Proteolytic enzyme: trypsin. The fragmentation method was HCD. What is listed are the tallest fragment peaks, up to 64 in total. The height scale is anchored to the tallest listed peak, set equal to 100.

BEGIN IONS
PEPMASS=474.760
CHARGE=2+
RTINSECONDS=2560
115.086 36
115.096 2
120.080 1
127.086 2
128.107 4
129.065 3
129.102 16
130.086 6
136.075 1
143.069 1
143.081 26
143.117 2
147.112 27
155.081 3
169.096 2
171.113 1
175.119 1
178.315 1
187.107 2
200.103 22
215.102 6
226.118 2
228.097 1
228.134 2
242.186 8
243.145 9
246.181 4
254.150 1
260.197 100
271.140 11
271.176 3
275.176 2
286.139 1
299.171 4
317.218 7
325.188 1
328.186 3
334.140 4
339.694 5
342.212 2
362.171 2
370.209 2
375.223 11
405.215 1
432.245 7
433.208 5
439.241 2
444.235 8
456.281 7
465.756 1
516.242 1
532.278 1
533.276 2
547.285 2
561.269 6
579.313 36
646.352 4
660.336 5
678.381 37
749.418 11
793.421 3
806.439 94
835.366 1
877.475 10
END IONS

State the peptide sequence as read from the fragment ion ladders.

The precursor m/z of 474.760 at charge 2+ translates to a neutral mass of 947.505 Da.

y ions: C-terminus first, starting mass water plus a proton (19.018):
y1 147.112: +128.094 = K
y2 246.181: +99.069 = V
y3 317.218: +71.037 = A
y4 432.245: +115.027 = D
y5 579.313: +147.068 = F
y6 678.381: +99.068 = V
y7 749.418: +71.037 = A
y8 806.439: +57.021 = G
y9 877.475: +71.036 = A
Subtract the last y ion from the whole peptide (MH+): 71.04 = A

For the b series, read from the N-terminus and start from a proton (1.007):
b2 143.081: +142.074 = possibly A + A
b3 200.103: +57.022 = G
b4 271.140: +71.037 = A
b5 370.209: +99.069 = V

The spectrum matches AAGAVFDAVK, whose calculated mass is 947.508 Da.

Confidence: 99%
Fragment annotation:
| m/z | ion |
|---|---|
| 147.112 | y1 |
| 246.181 | y2 |
| 317.218 | y3 |
| 432.245 | y4 |
| 579.313 | y5 |
| 678.381 | y6 |
| 339.694 | y6(2+) |
| 749.418 | y7 |
| 806.439 | y8 |
| 877.475 | y9 |
| 439.241 | y9(2+) |
| 143.081 | b2 |
| 200.103 | b3 |
| 271.140 | b4 |
| 370.209 | b5 |
| 129.102 | y1-H2O |
| 130.086 | y1-NH3 |
| 115.086 | a2 |
| 243.145 | a4 |
| 342.212 | a5 |
| 465.756 | parent-H2O(2+) |
| 129.065 | internal-AG |
| 143.117 | internal-AV-CO |
| 171.113 | internal-AV |
| 228.134 | internal-GAV |
| 286.139 | internal-DAV |
| 299.171 | internal-AGAV |
| 334.140 | internal-FDA |
| 362.171 | internal-VFD |
| 433.208 | internal-AVFD |
| 120.080 | immonium F |